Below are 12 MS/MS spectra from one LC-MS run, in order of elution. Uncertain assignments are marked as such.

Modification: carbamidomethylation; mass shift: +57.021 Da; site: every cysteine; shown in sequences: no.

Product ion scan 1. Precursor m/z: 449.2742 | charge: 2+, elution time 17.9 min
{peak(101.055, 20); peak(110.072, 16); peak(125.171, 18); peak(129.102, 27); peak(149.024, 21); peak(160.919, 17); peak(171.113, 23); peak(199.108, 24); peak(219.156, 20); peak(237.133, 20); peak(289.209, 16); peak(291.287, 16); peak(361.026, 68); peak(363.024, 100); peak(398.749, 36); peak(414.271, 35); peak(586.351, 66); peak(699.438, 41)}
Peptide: TPLTAPVAK, probability 90%
Modifications: none | Precursor error: +0.8 ppm | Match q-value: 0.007 | Observed mass: 896.534 Da | Order taken from the database: T4-A5, P6-K9
Peak identities: 129.102 = y1-H2O; 171.113 = a2; 199.108 = b2; 398.749 = y8 2+; 414.271 = y4; 586.351 = y6; 699.438 = y7

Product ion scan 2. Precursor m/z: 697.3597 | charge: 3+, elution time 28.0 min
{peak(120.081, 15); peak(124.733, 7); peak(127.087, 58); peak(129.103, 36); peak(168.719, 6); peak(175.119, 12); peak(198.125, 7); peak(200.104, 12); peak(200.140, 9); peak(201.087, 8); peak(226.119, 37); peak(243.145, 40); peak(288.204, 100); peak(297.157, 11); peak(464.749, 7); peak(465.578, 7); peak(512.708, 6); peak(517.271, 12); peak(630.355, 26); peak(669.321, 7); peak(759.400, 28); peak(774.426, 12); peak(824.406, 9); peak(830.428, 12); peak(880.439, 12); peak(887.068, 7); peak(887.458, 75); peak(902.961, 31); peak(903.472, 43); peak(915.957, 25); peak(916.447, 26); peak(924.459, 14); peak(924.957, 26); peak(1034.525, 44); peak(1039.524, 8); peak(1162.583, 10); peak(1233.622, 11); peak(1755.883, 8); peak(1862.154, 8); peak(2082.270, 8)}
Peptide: no confident match
Observed mass: 2089.057 Da

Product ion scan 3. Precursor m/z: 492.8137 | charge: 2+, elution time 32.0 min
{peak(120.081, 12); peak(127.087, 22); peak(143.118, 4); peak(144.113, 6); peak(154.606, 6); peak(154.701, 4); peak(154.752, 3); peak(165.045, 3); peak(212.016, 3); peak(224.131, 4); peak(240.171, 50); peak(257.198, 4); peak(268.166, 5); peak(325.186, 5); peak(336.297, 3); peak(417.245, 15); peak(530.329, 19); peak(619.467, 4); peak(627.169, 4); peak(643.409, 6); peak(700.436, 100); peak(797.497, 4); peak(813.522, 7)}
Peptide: GVKAVLLER, probability 55%
Observed mass: 983.613 Da
Peak identities: 257.198 = a3; 268.166 = b3-NH3; 417.245 = y3; 530.329 = y4; 700.436 = y6

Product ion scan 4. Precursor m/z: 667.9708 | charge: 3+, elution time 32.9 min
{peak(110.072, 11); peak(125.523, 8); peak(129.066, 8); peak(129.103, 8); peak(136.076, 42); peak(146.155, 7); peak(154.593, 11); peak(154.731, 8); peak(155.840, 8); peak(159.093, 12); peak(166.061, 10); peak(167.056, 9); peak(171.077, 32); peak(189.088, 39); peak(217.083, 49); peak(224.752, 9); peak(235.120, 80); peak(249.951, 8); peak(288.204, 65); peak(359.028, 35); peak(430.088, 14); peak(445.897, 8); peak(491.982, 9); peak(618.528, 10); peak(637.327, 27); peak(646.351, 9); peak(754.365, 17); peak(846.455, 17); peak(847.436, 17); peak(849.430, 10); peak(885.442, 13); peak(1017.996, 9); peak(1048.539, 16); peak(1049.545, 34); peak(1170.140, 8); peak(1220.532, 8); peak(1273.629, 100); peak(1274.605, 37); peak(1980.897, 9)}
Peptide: TDYDPHPQYTFAYDIR, probability 90%
Modifications: none | Precursor error: +0.1 ppm | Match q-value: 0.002 | Observed mass: 2000.891 Da | Order taken from the database: T1-D2, Y3-D4, P5-H6, P7-Y9, T10-F11, A12-D14, I15-R16
Peak identities: 110.072 = imm. H; 136.076 = imm. Y; 189.088 = a2; 217.083 = b2; 235.120 = internal PH; 288.204 = y2; 637.327 = y5; 754.365 = y12 2+; 885.442 = y7; 1273.629 = y10

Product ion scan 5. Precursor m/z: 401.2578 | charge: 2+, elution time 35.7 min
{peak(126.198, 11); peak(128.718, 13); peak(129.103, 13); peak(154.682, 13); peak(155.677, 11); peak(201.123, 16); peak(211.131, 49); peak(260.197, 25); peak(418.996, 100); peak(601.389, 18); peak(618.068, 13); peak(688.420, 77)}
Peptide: ISLLDLK, probability 70%
Observed mass: 800.501 Da
Peak identities: 129.103 = y1-H2O; 201.123 = b2; 260.197 = y2; 601.389 = y5; 688.420 = y6

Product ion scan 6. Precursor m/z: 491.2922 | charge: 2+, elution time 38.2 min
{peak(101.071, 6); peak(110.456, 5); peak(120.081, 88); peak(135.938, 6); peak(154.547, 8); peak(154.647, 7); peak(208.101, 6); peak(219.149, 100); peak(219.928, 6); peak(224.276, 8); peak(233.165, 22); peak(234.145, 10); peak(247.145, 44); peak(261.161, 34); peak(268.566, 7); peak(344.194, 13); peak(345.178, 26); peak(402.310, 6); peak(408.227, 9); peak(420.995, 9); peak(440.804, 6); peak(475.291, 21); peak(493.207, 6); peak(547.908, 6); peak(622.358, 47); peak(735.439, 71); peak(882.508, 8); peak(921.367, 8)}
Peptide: VFVYLVNK, probability 65%
Observed mass: 980.570 Da
Peak identities: 120.081 = imm. F; 219.149 = a2; 247.145 = b2; 475.291 = internal VYLV; 622.358 = b5; 735.439 = y6; 882.508 = y7

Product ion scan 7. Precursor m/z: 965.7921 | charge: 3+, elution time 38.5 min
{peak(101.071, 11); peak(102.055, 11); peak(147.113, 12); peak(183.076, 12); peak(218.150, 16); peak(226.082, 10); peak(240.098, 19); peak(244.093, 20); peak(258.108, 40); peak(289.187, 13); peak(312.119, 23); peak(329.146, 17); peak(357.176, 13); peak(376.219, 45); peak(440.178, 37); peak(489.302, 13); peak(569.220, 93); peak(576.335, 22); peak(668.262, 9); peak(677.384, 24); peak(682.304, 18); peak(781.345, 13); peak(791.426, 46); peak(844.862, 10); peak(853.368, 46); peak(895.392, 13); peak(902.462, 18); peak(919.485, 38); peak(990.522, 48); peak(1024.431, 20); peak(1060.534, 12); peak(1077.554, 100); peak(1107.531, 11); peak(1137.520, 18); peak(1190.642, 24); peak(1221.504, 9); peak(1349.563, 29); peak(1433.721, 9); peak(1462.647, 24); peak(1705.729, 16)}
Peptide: [Gln->pyro-Glu]-QAEQELSDAHEQLNELSAQNTSISAAK, probability 99%
Modifications: cyclisation to pyroglutamate on the N-terminus | Precursor error: +0.5 ppm | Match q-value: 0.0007 | Observed mass: 2894.354 Da | Order taken from the database: Q1-A2, S7-H10, N14-E15
Peak identities: 101.071 = imm. Q; 102.055 = imm. E; 147.113 = y1; 183.076 = b2; 218.150 = y2; 226.082 = internal NE-H2O; 240.098 = internal EQ-H2O; 244.093 = internal NE; 258.108 = internal EQ; 289.187 = y3; 312.119 = b3; 329.146 = internal AEQ; 357.176 = internal LNE; 376.219 = y4; 440.178 = b4; 489.302 = y5; 569.220 = b5; 576.335 = y6; 677.384 = y7; 682.304 = b6; 791.426 = y8; 844.862 = b15-NH3 2+; 853.368 = b15 2+; 902.462 = y17 2+; 919.485 = y9; 990.522 = y10; 1060.534 = y11-NH3; 1077.554 = y11; 1107.531 = y21 2+; 1190.642 = y12; 1221.504 = b11; 1349.563 = b12; 1433.721 = y14; 1462.647 = b13; 1705.729 = b15

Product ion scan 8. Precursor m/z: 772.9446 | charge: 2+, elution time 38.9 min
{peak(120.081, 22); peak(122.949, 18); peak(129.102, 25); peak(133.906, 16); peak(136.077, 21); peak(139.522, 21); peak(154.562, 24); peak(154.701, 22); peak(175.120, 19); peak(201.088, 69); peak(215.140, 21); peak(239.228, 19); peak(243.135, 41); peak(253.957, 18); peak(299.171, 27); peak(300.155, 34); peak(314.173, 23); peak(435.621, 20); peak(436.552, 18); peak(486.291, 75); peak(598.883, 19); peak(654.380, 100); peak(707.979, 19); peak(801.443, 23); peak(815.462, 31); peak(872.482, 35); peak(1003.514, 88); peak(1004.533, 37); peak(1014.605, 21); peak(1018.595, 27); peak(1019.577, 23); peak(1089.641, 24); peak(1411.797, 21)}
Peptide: no confident match
Observed mass: 1543.875 Da

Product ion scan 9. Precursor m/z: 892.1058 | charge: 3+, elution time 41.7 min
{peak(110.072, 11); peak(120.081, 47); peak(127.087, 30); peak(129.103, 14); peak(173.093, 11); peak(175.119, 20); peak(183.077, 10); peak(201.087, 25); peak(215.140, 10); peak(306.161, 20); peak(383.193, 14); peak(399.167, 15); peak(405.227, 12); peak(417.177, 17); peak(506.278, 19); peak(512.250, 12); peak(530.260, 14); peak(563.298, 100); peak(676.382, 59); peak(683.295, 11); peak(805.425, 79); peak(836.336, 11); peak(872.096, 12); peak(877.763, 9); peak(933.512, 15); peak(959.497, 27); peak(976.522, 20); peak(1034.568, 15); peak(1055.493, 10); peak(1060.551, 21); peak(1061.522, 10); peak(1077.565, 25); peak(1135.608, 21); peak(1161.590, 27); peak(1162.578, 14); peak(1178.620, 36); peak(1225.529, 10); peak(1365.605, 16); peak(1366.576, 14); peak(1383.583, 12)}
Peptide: no reliable match
Observed mass: 2673.296 Da

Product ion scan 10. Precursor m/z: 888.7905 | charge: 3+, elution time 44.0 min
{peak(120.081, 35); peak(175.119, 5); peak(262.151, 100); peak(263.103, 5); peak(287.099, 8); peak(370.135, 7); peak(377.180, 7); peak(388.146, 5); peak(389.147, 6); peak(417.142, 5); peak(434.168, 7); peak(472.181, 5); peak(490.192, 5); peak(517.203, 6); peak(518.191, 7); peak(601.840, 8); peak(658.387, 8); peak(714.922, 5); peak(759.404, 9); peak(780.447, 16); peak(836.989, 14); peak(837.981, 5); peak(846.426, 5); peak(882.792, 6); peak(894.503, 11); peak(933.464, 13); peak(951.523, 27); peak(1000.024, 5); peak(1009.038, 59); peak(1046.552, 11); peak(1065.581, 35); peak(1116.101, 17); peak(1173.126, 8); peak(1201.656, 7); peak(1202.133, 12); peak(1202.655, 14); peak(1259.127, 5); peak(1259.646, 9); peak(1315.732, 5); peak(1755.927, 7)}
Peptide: no peptide assigned
Observed mass: 2663.350 Da

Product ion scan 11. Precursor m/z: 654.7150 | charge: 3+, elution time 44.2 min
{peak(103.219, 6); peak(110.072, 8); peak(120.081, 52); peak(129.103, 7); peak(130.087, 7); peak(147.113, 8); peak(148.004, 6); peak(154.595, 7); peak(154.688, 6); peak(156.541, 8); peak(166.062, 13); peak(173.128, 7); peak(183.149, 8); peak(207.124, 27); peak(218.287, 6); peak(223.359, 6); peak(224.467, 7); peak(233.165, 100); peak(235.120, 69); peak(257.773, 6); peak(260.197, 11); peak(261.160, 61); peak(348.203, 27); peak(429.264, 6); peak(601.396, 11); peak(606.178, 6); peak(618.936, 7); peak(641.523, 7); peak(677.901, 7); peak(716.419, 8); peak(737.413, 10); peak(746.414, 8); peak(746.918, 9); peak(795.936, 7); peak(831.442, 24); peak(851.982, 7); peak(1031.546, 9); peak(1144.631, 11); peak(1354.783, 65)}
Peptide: LFLPHPILSLDDLEVIK, probability 99%
Modifications: none | Precursor error: -0.3 ppm | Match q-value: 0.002 | Observed mass: 1961.123 Da | Order taken from the database: L1-F2, L3-P4, P6-I7, S9-L10, L13-V15
Peak identities: 110.072 = imm. H; 120.081 = imm. F; 129.103 = y1-H2O; 130.087 = y1-NH3; 147.113 = y1; 207.124 = internal PH-CO; 233.165 = a2; 235.120 = internal PH; 260.197 = y2; 261.160 = b2; 348.203 = internal LPH; 601.396 = y5; 677.901 = y12 2+; 716.419 = y6; 737.413 = y13-H2O 2+; 746.414 = y13 2+; 746.918 = y13 2+ isotope; 831.442 = y7; 851.982 = b15 2+; 1031.546 = y9; 1144.631 = y10; 1354.783 = y12

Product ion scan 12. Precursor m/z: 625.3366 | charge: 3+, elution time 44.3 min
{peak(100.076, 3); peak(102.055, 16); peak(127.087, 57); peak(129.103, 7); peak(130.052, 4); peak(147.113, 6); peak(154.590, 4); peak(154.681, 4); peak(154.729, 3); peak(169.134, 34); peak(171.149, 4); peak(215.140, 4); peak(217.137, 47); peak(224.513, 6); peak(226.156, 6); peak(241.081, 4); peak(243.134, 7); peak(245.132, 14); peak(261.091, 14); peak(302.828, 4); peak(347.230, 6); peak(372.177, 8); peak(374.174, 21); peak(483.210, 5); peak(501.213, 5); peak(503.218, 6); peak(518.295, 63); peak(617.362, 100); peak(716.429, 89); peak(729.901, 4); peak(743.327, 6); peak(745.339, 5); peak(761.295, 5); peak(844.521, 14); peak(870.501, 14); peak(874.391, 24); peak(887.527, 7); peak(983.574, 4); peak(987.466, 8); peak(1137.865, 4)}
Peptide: unidentified
Observed mass: 1872.988 Da

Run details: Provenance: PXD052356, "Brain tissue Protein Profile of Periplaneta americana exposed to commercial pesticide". The sample is from Periplaneta americana. Proteome of brain tissue from American cockroaches killed by exposure to a commercial pesticide (Laxman Rekha) was profiled to identify proteins expressed under pesticide stress. A single pooled brain lysate from treated insects was analysed. The peptides come from proteins digested with trypsin. Instrument = Q Exactive; fragmentation = HCD.